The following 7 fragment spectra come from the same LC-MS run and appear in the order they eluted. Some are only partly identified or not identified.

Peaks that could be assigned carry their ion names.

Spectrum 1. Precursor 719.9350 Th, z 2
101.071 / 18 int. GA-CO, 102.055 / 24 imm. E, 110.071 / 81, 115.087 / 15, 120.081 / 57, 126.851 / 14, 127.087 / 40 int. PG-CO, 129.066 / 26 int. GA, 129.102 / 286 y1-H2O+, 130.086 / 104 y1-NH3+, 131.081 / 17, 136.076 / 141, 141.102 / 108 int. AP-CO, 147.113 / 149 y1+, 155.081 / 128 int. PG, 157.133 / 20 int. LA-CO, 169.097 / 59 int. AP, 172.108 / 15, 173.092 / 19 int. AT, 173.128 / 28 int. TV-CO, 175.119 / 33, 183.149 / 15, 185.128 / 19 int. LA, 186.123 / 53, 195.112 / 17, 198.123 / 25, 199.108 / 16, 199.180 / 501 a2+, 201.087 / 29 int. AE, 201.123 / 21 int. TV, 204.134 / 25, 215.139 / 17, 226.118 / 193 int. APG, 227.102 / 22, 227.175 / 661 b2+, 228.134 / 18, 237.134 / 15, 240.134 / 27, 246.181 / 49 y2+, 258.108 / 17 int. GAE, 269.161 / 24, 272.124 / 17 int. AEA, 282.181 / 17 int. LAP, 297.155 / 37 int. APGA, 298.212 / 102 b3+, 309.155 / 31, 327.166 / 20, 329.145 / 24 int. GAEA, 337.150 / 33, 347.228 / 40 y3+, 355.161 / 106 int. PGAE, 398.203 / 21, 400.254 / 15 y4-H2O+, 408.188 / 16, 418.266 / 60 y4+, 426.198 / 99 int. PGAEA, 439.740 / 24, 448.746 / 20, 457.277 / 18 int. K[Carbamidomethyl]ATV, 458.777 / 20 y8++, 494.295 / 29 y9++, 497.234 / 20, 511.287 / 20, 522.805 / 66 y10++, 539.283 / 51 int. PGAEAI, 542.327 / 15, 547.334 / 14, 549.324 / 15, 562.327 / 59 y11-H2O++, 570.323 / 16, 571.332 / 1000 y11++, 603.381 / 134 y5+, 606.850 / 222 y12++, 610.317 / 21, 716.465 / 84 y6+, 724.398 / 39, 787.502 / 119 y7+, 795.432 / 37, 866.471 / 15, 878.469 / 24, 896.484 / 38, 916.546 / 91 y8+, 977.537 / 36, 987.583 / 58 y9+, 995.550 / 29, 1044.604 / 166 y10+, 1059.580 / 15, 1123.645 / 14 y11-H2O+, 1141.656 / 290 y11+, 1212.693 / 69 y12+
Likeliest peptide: LLAPGAEAIK[Carbamidomethyl]ATVK
Confidence in the match: high

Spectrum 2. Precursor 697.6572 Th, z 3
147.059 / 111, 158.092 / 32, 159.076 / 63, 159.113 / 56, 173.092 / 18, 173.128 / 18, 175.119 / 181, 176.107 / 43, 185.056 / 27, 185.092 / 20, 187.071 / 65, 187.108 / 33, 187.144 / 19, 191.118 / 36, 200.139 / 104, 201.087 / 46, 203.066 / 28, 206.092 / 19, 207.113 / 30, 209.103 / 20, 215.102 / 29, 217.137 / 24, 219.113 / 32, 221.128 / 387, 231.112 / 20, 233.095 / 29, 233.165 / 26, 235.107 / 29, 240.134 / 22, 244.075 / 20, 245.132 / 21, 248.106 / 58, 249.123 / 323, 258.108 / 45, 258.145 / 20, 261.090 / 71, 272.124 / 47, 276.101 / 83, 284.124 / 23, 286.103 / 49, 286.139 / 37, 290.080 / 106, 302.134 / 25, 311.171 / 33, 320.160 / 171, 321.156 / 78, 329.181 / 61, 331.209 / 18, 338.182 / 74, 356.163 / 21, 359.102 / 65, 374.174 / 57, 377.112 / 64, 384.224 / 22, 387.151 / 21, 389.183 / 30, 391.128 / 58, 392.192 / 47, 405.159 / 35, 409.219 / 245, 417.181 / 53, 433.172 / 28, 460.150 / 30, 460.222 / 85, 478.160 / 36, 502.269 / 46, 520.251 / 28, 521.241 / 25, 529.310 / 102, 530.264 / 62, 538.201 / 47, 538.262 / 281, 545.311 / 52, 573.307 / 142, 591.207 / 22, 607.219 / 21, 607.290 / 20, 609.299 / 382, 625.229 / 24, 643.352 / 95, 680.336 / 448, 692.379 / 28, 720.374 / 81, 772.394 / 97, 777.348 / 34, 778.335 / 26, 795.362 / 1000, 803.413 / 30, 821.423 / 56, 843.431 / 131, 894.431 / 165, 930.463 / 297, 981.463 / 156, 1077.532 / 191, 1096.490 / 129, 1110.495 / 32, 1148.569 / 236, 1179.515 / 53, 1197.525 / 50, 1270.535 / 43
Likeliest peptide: no confident match

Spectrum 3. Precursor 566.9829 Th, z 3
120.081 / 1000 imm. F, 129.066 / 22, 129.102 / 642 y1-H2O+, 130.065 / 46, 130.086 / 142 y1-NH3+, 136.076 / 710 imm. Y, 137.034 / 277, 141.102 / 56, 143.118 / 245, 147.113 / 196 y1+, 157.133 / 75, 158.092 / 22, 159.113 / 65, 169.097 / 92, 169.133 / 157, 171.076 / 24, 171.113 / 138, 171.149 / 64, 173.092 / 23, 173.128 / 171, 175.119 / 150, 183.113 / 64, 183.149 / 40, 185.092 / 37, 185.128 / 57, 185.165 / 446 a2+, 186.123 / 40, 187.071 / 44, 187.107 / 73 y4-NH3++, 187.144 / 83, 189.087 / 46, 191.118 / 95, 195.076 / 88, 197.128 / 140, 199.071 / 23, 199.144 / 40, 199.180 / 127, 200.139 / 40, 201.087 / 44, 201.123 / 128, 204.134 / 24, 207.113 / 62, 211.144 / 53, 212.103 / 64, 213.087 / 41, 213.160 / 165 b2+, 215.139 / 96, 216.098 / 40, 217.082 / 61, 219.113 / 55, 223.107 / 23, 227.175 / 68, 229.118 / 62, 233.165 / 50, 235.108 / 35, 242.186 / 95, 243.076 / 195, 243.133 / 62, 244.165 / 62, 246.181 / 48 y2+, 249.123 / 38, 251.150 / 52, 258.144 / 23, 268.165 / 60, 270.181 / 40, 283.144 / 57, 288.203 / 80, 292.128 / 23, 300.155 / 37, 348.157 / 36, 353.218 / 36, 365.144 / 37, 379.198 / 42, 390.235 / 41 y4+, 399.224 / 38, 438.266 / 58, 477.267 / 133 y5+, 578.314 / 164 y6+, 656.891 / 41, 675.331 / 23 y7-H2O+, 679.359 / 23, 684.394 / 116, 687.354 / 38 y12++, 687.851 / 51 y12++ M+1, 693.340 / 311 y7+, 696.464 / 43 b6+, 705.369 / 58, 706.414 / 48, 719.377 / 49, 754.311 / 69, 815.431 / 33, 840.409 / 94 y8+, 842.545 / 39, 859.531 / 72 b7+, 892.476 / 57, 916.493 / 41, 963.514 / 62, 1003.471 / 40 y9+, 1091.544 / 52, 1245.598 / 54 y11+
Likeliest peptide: VLIKLEYFN[Deamidated]TSGSVK
Confidence in the match: very high

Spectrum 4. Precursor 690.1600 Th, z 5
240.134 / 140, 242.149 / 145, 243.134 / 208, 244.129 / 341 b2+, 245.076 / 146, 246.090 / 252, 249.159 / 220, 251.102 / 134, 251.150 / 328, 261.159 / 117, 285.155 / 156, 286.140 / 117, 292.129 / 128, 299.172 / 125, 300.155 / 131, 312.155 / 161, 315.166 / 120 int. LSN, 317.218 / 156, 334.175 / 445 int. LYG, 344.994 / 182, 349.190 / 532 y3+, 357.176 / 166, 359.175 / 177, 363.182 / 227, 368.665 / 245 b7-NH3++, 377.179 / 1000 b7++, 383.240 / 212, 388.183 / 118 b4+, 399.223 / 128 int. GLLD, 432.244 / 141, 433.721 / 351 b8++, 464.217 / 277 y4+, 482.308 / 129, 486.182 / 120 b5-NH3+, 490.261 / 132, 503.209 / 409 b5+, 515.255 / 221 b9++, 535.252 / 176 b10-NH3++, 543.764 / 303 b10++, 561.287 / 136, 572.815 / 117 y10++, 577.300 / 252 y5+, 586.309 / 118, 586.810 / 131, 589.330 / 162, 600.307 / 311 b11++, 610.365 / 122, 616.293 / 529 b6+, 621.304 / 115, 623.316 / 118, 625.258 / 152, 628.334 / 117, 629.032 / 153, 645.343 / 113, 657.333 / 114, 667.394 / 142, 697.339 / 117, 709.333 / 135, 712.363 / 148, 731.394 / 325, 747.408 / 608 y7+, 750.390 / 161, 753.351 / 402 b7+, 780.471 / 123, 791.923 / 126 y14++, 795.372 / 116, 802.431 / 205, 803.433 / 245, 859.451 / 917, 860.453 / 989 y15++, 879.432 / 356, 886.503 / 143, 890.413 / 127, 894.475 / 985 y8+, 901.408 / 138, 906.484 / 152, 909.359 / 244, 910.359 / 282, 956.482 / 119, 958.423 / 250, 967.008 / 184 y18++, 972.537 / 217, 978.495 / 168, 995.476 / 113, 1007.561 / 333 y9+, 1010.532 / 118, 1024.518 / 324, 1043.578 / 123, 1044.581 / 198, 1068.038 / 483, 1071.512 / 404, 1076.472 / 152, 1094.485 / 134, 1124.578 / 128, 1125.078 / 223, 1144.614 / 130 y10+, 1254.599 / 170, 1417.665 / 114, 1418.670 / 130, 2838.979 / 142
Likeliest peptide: KN[Deamidated]GSDLHLYGLLSNGGVHSHITHLFGLLDMAK with an M+1 precursor
Confidence in the match: high

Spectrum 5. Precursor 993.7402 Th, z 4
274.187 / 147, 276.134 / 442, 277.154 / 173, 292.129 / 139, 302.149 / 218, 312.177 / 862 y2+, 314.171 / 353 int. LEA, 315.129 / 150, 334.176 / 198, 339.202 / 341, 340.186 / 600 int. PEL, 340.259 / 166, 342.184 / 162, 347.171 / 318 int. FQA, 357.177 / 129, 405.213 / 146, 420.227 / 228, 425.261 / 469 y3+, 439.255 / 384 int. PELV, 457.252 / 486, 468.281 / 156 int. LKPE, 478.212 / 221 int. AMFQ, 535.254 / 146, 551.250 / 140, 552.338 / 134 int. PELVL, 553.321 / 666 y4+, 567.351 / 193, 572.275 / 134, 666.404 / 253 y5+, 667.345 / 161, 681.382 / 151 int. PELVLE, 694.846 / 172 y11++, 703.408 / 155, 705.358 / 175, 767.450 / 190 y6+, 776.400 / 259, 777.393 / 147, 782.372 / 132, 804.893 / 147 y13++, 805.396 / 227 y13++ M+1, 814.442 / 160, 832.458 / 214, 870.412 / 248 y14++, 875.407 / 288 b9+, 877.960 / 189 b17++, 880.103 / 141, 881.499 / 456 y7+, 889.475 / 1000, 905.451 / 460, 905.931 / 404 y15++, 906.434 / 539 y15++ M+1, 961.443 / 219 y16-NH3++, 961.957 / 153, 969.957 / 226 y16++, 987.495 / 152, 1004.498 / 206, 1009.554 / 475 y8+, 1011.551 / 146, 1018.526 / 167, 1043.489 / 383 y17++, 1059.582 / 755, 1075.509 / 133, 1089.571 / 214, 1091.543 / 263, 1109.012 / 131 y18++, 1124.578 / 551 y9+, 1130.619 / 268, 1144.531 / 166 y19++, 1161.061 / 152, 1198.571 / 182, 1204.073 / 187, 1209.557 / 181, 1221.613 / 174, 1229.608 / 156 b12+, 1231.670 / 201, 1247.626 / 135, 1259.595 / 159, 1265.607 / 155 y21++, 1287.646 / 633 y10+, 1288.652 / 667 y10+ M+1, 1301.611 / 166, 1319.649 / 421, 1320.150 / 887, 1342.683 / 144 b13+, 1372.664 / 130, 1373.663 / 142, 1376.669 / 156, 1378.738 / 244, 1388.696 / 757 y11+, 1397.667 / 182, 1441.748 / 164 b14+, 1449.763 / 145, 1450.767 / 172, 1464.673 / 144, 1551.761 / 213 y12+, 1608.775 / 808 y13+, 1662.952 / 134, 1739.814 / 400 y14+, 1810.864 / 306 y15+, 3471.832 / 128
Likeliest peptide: VSTGSTDNLKPELVLEAMFQAMGYTYDQNTIQIHR with an M+1 precursor
Confidence in the match: very high

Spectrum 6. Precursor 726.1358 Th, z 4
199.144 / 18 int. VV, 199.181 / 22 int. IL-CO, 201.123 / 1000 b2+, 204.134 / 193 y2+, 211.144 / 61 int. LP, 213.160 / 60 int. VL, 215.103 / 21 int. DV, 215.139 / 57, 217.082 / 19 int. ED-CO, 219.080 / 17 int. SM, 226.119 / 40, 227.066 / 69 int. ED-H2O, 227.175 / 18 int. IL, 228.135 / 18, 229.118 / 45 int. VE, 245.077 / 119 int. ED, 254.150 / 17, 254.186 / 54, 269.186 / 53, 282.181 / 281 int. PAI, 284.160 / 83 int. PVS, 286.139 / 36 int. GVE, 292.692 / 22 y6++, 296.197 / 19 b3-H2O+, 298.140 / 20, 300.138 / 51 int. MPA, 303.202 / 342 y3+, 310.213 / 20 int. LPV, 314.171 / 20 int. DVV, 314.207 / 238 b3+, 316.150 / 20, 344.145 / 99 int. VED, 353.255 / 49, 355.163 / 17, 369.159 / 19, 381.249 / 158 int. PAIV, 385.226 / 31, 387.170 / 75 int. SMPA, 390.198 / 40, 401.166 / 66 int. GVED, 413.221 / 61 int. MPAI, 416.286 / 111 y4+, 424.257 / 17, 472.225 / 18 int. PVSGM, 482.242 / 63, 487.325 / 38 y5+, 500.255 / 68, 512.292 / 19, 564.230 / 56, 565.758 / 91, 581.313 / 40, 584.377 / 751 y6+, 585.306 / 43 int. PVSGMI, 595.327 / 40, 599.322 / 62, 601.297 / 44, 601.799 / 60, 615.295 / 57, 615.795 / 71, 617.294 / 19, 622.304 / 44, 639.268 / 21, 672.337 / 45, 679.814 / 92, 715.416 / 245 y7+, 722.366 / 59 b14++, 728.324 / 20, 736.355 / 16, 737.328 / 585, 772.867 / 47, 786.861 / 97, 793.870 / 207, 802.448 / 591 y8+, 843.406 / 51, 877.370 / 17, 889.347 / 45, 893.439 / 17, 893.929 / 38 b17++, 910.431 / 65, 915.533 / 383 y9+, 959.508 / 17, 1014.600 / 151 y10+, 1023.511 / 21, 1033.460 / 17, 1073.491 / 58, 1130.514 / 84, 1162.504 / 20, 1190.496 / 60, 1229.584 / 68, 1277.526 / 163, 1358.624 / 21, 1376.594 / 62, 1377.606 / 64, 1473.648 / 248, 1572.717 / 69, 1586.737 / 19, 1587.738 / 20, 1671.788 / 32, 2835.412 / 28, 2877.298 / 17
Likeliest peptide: SILPVSGMIHGMYGVEDVVLSMPAIVGK with an M+2 precursor
Confidence in the match: high

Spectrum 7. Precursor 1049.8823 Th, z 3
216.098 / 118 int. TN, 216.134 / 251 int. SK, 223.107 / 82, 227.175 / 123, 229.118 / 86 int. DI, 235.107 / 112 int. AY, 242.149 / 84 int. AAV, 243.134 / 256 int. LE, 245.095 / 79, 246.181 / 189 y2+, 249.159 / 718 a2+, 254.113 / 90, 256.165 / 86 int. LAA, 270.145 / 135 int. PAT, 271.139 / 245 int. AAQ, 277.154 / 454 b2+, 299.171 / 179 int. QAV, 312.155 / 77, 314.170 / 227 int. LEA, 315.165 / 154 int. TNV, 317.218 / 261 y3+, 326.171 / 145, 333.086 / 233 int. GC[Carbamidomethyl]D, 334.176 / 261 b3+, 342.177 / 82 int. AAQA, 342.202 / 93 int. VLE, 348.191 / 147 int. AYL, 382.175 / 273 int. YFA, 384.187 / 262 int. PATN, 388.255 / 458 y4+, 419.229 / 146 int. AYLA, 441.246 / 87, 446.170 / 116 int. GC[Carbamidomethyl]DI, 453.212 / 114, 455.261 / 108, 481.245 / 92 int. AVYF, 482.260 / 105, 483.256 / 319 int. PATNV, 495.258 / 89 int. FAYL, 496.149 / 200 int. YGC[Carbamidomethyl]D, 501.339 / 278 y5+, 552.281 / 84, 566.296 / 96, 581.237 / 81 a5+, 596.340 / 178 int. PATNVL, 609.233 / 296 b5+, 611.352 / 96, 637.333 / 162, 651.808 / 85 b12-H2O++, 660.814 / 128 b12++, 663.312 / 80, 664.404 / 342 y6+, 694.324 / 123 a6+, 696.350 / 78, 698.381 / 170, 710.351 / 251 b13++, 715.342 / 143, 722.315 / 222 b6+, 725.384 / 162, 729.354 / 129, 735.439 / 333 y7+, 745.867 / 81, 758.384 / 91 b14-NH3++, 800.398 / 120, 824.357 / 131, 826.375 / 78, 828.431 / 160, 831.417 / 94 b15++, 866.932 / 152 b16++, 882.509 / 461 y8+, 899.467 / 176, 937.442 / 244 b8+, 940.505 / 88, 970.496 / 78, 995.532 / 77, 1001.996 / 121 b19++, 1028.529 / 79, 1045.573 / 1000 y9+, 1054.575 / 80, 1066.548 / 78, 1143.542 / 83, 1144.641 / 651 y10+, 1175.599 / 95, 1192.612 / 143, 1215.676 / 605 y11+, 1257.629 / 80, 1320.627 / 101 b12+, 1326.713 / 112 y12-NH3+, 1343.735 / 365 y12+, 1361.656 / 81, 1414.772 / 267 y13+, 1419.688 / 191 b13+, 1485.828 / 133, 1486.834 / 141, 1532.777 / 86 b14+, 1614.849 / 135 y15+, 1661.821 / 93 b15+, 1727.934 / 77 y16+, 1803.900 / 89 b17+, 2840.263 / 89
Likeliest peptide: IYGC[Carbamidomethyl]DISKPATNVLEAAQAVYFAYLAAVK with an M+1 precursor
Confidence in the match: very high

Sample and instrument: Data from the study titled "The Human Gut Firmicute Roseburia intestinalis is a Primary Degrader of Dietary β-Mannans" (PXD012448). Sample origin: Roseburia intestinalis L1-82. The study asks how the gut Firmicute Roseburia intestinalis degrades dietary β-mannans. Cultures grown on YCFA with glucose or acetylated galactoglucomannan (AcGGM) as sole carbon source were compared by label-free proteomics of gel-fractionated proteins. Mid-exponential cultures; bead-beating lysis, TCA precipitation, SDS-PAGE cut into five slices, in-gel tryptic digestion, C18 ZipTip desalting; nanoLC-MS/MS on Q Exactive; MaxQuant label-free quantification. The proteins underwent trypsin digestion. Acquisition details: instrument Q Exactive, fragmentation HCD.